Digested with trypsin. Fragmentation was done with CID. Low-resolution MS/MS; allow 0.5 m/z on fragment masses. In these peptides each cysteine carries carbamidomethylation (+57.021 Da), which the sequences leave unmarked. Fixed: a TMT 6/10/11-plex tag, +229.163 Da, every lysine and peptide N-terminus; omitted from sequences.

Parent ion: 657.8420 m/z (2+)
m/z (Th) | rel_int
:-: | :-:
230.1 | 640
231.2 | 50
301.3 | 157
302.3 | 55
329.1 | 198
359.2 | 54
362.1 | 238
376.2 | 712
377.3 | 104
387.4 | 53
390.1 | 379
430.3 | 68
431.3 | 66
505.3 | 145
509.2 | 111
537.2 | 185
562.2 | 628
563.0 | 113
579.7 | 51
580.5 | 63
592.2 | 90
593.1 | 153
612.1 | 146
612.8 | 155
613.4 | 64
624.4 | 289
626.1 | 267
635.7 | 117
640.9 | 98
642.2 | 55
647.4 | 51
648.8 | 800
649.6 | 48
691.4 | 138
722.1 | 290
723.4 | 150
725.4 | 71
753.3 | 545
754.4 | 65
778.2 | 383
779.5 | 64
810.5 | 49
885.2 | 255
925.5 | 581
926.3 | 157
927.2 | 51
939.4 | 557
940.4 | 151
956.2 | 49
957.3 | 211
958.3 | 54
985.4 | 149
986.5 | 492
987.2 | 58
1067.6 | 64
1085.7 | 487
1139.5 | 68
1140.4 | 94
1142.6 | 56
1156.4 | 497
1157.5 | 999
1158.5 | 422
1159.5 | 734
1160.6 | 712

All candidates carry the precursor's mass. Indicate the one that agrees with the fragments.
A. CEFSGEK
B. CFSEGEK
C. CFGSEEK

B = CFSEGEK. How many b and y ions match? 9 for A, 12 for B and 8 for C.

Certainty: high
Annotation:
y1-NH3: 359.2
a1: 362.1
y1: 376.2
y1 M+1: 377.3
b1: 390.1
y2: 505.3
a2: 509.2
b2: 537.2
y3: 562.2
y3 M+1: 563.0
b3: 624.4
parent-H2O++: 648.8
y4: 691.4
a4: 725.4
b4: 753.3
b4 M+1: 754.4
y5: 778.2
y6: 925.5
y6 M+1: 926.3
b6: 939.4
b6 M+1: 940.4